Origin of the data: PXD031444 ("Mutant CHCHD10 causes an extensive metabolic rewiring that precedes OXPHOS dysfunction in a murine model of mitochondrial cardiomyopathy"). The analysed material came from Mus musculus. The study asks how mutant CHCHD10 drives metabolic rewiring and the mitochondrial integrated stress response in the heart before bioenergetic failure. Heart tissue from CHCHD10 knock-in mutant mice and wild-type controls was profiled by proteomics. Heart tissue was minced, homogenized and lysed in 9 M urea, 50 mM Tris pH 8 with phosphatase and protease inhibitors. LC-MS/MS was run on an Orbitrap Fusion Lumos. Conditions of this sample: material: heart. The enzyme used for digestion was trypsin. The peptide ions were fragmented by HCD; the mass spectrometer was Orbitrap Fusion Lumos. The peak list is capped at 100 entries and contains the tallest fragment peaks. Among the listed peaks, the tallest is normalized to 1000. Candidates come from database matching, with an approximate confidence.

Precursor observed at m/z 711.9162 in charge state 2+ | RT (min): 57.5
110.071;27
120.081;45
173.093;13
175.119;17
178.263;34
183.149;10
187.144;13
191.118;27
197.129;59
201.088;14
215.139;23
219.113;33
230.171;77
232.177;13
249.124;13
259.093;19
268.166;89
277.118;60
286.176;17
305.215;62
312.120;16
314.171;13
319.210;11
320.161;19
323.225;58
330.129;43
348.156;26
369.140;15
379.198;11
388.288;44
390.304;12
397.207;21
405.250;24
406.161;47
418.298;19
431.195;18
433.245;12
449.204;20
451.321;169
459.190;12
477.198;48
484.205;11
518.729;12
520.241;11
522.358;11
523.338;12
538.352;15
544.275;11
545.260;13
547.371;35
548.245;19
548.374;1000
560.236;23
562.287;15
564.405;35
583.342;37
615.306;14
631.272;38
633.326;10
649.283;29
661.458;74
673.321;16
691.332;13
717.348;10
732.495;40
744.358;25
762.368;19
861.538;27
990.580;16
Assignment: LTAFEEAIPK[TMTpro]
Estimated confidence: almost certain
Calculated mass: 1421.8091 Da | Precursor error: +6.2 ppm | Matched intensity: 75% | Cleavages seen: 8 of 9 | Precursor neutral mass: 1421.818 Da
Fragment ions:
451.32: y1
548.37: y2
661.46: y3
732.50: y4
861.54: y5
990.58: y6
215.14: b2
286.18: b3
433.25: b4
562.29: b5
691.33: b6
762.37: b7
197.13: b2-H2O
268.17: b3-H2O
544.28: b5-H2O
673.32: b6-H2O
744.36: b7-H2O
187.14: a2
405.25: a4
173.09: int. TA
191.12: int. AF-CO
201.09: int. EA
219.11: int. AF
249.12: int. FE-CO
259.09: int. EE
277.12: int. FE
312.12: int. EEA-H2O
314.17: int. EAI
320.16: int. TAF
330.13: int. EEA
348.16: int. AFE
406.16: int. FEE
449.20: int. TAFE
477.20: int. AFEE
120.08: imm. F
305.22: cleaved tag